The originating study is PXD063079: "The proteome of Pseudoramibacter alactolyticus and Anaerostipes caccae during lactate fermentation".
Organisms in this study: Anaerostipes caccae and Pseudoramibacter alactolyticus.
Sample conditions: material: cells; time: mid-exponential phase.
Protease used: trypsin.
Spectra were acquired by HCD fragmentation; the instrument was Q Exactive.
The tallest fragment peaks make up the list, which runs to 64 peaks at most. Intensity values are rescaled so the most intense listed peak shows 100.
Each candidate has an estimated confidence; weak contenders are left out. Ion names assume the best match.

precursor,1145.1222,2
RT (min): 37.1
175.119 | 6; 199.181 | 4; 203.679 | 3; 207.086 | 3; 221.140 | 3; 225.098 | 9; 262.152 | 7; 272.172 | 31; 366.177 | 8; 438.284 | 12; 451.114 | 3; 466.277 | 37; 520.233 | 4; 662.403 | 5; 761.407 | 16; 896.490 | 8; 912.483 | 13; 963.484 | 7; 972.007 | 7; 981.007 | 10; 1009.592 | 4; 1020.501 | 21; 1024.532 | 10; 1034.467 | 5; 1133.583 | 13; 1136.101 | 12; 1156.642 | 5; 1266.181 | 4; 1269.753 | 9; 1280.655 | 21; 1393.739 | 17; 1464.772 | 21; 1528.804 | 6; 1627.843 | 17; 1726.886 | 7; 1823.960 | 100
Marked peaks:
175.119 y1
262.152 y2
520.233 y4
761.407 y6
963.484 y8
1020.501 y9
1133.583 y10
1280.655 y11
1393.739 y12
1464.772 y13
1627.843 y14
1726.886 y15
1823.960 y16
912.483 y16++
981.007 y17++
1024.532 y18++
466.277 b4
662.403 b6
896.490 b8
1009.592 b9
1156.642 b10
1269.753 b11
1528.804 b14
972.007 y17-H2O++
438.284 a4
1136.101 prec-H2O++
225.098 internal SH
Candidates, best first:
* KISHPVYALFIGSDIKEESR (confidence 99%)
PTMs: none | Monoisotopic mass: 2288.2165 Da | Error: +5.8 ppm | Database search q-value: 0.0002 | Protein: Electron transfer flavoprotein FAD-binding domain protein (etfA, B0MCR0) | Protein's organism: Anaerostipes caccae | Order not shown by the fragments: K1-I2, S13-D14, I15-K16